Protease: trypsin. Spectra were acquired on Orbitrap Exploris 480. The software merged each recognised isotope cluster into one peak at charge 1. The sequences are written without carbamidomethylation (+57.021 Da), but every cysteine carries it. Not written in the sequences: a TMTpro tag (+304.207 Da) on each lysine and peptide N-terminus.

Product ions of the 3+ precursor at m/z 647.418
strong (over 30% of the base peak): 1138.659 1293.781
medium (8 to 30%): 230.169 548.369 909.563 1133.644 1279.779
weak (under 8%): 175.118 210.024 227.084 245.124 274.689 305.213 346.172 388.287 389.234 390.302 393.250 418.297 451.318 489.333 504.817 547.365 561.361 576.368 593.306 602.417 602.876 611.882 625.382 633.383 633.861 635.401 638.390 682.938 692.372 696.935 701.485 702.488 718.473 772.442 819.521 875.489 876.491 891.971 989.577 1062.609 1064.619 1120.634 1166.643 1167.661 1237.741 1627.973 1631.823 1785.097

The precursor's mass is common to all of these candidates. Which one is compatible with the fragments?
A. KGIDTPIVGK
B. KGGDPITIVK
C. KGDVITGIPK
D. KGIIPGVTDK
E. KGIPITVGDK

Best fit: C

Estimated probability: 99%
Assignments:
274.689	y2 2+
305.213	cleaved tag
451.318	y1
504.817	b4 2+
548.369	y2
561.361	b5 2+
602.876	b6-H2O 2+
611.882	b6 2+
696.935	b8 2+
718.473	y4
819.521	y5
909.563	b3
1279.779	b7